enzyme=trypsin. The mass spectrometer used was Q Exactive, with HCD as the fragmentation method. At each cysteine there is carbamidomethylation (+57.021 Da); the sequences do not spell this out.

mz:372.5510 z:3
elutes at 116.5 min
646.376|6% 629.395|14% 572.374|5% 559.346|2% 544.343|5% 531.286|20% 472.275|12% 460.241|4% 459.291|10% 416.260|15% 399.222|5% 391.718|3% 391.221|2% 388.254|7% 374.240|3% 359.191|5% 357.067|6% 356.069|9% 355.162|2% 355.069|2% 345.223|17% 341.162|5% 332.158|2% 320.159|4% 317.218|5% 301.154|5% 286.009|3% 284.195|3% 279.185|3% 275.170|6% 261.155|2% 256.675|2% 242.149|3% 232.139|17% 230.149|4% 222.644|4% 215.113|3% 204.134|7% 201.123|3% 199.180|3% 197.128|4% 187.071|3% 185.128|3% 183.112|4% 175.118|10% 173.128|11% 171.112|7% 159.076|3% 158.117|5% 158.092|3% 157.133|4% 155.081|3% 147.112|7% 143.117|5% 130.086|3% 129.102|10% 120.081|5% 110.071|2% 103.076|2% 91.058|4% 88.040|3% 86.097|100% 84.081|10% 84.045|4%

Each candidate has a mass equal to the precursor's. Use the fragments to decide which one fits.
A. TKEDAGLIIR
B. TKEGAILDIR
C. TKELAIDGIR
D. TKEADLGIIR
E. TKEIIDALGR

Final answer: E, TKEIIDALGR. Tally of matched b and y ions: 3 for A, 4 for B, 5 for C, 3 for D and 8 for E.

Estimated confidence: 0.99
Assignments: imm(E-18) = 84.045, imm(K-17) = 84.081, imm(L/I) = 86.097, imm(D) = 88.040, LG-28 internal = 143.117, AL-28 internal = 157.133, y1-17 = 158.092, DA-28 internal = 159.076, LG internal = 171.112, y1 = 175.118, AL internal = 185.128, DA internal = 187.071, y2-17 = 215.113, b2 = 230.149, y2 = 232.139, ALG internal = 242.149, y3 = 345.223, b3 = 359.191, y4 = 416.260, b4 = 472.275, y5 = 531.286